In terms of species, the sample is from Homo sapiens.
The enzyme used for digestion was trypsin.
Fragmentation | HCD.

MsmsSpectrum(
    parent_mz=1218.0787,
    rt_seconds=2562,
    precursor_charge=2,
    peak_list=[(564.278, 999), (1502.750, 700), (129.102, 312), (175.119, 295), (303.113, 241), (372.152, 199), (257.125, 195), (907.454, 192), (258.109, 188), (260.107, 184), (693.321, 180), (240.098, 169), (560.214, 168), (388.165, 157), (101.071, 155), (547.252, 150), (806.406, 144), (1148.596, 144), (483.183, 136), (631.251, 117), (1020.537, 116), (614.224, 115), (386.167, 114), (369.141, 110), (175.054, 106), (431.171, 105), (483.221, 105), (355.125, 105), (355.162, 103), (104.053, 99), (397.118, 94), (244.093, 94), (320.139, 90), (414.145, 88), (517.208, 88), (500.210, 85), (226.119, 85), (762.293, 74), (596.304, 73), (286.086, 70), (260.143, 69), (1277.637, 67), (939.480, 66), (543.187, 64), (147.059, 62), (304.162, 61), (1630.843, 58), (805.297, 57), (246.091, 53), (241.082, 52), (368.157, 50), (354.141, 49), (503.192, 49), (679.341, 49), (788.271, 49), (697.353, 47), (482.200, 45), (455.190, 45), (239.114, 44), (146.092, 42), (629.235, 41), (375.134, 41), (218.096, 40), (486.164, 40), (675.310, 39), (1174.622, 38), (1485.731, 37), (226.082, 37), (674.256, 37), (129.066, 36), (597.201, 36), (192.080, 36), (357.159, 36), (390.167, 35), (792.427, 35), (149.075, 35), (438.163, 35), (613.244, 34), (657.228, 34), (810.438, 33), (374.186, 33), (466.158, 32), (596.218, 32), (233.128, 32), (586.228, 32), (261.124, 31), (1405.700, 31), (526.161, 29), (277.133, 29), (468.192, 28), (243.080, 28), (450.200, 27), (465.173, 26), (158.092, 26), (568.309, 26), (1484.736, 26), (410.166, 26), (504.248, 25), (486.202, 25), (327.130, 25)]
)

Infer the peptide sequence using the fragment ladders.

Precursor m/z 1218.0787, charge 2+, neutral mass 2434.143 Da.

y-ion series, C-terminus onward, starting at 19.018 (water plus a proton):
y1 175.119: +156.101 = R
y2 304.162: +129.043 = E
y4 564.278: +260.116 = a gap, perhaps L/I + M(+15.99), or P + Y
y5 693.321: +129.043 = E
y6 806.406: +113.085 = L/I
y7 907.454: +101.048 = T
y8 1020.537: +113.083 = L/I
y9 1148.596: +128.059 = Q
y10 1277.637: +129.041 = E
y11 1405.700: +128.063 = Q
y12 1502.750: +97.050 = P
y13 1630.843: +128.093 = K
Between the last y ion and the whole peptide (MH+): 804.31 = a stretch that the mass alone does not identify

b ions read from the N-terminal end; the starting point is a proton (1.007):
b? 175.054: +174.047 = a gap consistent with S + S
b? 303.113: +128.059 = Q
b? 431.171: +128.058 = Q
b? 560.214: +129.043 = E
b? 674.256: +114.042 = N
b? 805.297: +131.041 = M

Partial sequence: <gap 174.047>QQENMKPQEQLTLE<gap 260.116>ER. Mass does not tell L from I, so L stands for either.

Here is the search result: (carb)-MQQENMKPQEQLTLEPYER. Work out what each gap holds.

(carb)-M accounts for the 174.047 gap (calc. 174.046).
PY accounts for the 260.116 gap (calc. 260.116).
The whole peptide comes to 2434.126 Da, against 2434.143 measured.

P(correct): 0.99
What each peak is:
ion	m/z
imm. Q	101.07
imm. M	104.05
a1	147.06
y1-NH3	158.09
b1	175.05
y1	175.12
int. NM-CO	218.10
int. EN-H2O	226.08
int. PQ	226.12
int. PY-CO	233.13
int. QE-H2O	240.10
int. EN	244.09
int. NM	246.09
int. QQ	257.13
int. QE	258.11
int. MK	260.14
int. PY	261.12
b2-NH3	286.09
b2	303.11
y2	304.16
int. QEN-H2O	354.14
int. PQE	355.16
int. QQE-H2O	368.16
int. QEN	372.15
int. NMK	374.19
int. ENM	375.13
int. QQE	386.17
int. EPY	390.17
b3-NH3	414.15
b3	431.17
y3-NH3	450.20
int. PQEQ	483.22
int. QQEN	500.21
int. QENM	503.19
b4-NH3	543.19
y4-NH3	547.25
b4	560.21
y4	564.28
int. PQEQL	596.30
b5-NH3	657.23
b5	674.26
y5-H2O	675.31
y5	693.32
int. PQEQLT	697.35
b6-NH3	788.27
b6	805.30
y6	806.41
y7	907.45
y8	1020.54
y9	1148.60
y10	1277.64
y11	1405.70
y12-H2O	1484.74
y12-NH3	1485.73
y12	1502.75
y13	1630.84